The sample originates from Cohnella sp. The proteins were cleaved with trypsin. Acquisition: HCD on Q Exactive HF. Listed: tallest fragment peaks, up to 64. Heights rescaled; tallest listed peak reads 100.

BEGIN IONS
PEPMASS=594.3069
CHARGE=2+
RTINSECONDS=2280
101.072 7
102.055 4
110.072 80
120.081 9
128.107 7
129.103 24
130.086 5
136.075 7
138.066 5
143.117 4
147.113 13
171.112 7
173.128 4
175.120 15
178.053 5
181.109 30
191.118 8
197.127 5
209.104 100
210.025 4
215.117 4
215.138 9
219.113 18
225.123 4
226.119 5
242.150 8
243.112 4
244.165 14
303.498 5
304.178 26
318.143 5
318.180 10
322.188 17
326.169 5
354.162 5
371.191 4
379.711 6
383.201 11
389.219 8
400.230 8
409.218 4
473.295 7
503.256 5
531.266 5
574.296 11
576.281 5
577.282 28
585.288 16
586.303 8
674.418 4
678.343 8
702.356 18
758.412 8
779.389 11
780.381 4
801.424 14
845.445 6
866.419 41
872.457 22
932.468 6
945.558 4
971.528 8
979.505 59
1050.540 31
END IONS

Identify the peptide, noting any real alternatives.
* HAISTFMPQR: 0.99

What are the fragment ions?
{"175.120": "y1", "400.230": "y3", "531.266": "y4", "678.343": "y5", "779.389": "y6", "866.419": "y7", "979.505": "y8", "1050.540": "y9", "209.104": "b2", "322.188": "b3", "409.218": "b4", "383.201": "y3-NH3", "304.178": "b3-H2O", "181.109": "a2", "226.119": "internal PQ", "101.072": "imm Q", "110.072": "imm H", "120.081": "imm F"}

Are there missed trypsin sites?
The peptide contains none.

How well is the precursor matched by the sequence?
We calculate m/z 594.3031, so the error is +6.3 ppm.

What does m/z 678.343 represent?
Ion y5 is the peak at m/z 678.343: the last 5 residues (FMPQR), charge 1+.